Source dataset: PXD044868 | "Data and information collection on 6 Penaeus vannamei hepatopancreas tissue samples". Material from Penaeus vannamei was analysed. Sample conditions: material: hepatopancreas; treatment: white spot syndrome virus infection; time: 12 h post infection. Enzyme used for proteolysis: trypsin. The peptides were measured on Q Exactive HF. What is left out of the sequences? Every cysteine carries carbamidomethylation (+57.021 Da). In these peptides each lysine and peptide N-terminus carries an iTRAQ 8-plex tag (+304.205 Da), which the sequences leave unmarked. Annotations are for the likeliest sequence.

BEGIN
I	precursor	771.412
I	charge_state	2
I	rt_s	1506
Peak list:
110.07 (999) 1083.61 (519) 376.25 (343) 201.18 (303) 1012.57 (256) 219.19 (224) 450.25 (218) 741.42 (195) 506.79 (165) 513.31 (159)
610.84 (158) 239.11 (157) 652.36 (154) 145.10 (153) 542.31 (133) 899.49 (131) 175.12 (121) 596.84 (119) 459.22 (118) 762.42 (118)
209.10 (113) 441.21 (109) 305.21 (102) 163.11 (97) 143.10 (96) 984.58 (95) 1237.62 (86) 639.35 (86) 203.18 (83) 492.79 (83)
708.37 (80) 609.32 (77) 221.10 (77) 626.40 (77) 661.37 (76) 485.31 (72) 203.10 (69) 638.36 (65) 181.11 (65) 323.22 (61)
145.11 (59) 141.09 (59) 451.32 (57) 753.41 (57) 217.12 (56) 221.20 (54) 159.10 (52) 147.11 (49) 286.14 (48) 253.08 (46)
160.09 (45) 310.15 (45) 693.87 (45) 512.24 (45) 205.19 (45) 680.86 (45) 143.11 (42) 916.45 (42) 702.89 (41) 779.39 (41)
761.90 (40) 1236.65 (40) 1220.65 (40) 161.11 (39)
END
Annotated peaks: 459.22 [y4+]; 376.25 [b1+]; 513.31 [b2+]; 626.40 [b3+]; 741.42 [b4+]; 899.49 [b6+]; 450.25 [b6++]; 1012.57 [b7+]; 506.79 [b7++]; 1083.61 [b8+]; 542.31 [b8++]; 1220.65 [b9+]; 610.84 [b9++]; 661.37 [b10++]; 203.10 [y2-H2O+]; 512.24 [y5-H2O+]; 652.36 [b10-H2O++]; 702.89 [b11-H2O++]; 485.31 [a2+]; 984.58 [a7+]; 762.42 [parent-H2O++]; 181.11 [internal AH-CO]; 209.10 [internal AH]; 221.10 [internal HT-H2O]; 239.11 [internal HT]; 310.15 [internal AHT]; 110.07 [imm(H)]; 305.21 [tag ion]
Leading candidate: AHLDTGLAHTTT - 0.99
Theoretical neutral mass: 1540.8152 Da
Intensity explained: 63%
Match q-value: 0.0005
Protein match: Large ribosomal subunit protein uL18 (C7M84_023450, A0A3R7MQM8)
Protein's organism: Penaeus vannamei
Measured neutral mass: 1540.809 Da